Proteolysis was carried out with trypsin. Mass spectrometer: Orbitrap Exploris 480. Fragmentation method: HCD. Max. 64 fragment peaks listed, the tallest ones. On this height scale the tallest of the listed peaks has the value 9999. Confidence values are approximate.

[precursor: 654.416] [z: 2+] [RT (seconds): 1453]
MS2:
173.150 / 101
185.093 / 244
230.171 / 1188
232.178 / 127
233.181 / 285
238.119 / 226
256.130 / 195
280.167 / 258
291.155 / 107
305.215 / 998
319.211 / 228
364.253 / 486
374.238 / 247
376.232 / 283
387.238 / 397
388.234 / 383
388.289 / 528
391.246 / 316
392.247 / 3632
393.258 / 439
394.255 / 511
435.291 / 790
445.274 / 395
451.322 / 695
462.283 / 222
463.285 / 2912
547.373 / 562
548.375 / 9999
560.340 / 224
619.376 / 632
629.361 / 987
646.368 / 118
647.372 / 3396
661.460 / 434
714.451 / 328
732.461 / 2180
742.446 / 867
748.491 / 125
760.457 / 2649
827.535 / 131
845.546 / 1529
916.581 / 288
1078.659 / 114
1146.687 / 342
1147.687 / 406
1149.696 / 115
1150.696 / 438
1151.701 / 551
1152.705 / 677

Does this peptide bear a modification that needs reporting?
Yes, modified as follows: a TMTpro tag on the N-terminus and a TMTpro tag on K7.

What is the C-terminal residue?
K, lysine.

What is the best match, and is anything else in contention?
[TMTpro]-SAPSIPK[TMTpro] [confident]

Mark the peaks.
y1 451.322, y2 548.375, y3 661.460, y4 748.491, y5 845.546, y6 916.581, b1 392.247, b2 463.285, b3 560.340, b4 647.372, b5 760.457, y5-H2O 827.535, b2-H2O 445.274, b4-H2O 629.361, b5-H2O 742.446, a1 364.253, a2 435.291, a4 619.376, a5 732.461, internal PS 185.093, internal APS-H2O 238.119, internal APS 256.130, tag ion 305.215

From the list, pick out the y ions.
y1, y2, y3, y4, y5 and y6.

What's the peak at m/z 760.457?
m/z 760.457 is identified as b5, representing the first 5 residues (SAPSI), charge 1+.

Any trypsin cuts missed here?
Missed sites: 0.